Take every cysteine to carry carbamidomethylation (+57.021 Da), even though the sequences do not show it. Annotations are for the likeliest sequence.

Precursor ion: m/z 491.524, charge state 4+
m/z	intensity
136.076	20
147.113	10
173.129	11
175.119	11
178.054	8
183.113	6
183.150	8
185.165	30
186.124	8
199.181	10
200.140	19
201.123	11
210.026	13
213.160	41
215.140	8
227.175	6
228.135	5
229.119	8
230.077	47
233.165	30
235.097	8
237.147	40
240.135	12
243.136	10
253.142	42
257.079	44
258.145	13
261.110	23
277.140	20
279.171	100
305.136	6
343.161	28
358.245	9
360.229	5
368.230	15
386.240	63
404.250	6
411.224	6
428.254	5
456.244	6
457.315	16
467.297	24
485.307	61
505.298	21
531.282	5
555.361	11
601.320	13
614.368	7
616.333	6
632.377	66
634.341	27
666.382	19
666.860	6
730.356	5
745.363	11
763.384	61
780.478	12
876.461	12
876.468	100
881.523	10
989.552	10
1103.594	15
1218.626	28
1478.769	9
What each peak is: 147.113 y1 +K, 404.250 y3 +KE, 505.298 y4 +T, 634.341 y5 +E, 763.384 y6 +E, 876.468 y7 +L, 989.552 y8 +I, 1103.594 y9 +N, 1218.626 y10 +D, 1478.769 y12 +FL, 186.124 b2 +KG, 386.240 b4 +TV, 485.307 b5 +V, 632.377 b6 +F, 258.145 y2-H2O, 616.333 y5-H2O, 368.230 b4-H2O, 467.297 b5-H2O, 614.368 b6-H2O, 358.245 a4, 457.315 a5, 173.129 internal-TV-CO, 183.113 internal-TV-H2O, 199.181 internal-IL-CO, 200.140 internal-NI-CO, 201.123 internal-TV, 215.140 internal-LE-CO, 227.175 internal-IL, 228.135 internal-NI, 229.119 internal-LD, 230.077 internal-DN, 243.136 internal-LE, 343.161 internal-LDN, 360.229 internal-VFL, 456.244 internal-LDNI
Top hit: KGTVVFLDNILEETKEK
P(correct): 0.99
Next best: nothing close
Modifications: none | Bond coverage: 13 of 16 | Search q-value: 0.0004 | Measured neutral mass: 1962.067 Da | Residues the ladder does not order: K1-G2, T3-V4, K15-E16

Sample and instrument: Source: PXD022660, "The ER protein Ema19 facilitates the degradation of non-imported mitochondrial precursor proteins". Species in the dataset: Chlamydomonas reinhardtii and Saccharomyces cerevisiae. Sample details: material: cell lysate; medium: full medium with 2% glucose; extract: GFP-Trap co-immunoprecipitation, on-bead tryptic digest. Digest: trypsin. Spectra were acquired on Q Exactive HF. Peaks come from MaxQuant's processed lists, in which most multiply charged fragments are given as 1+.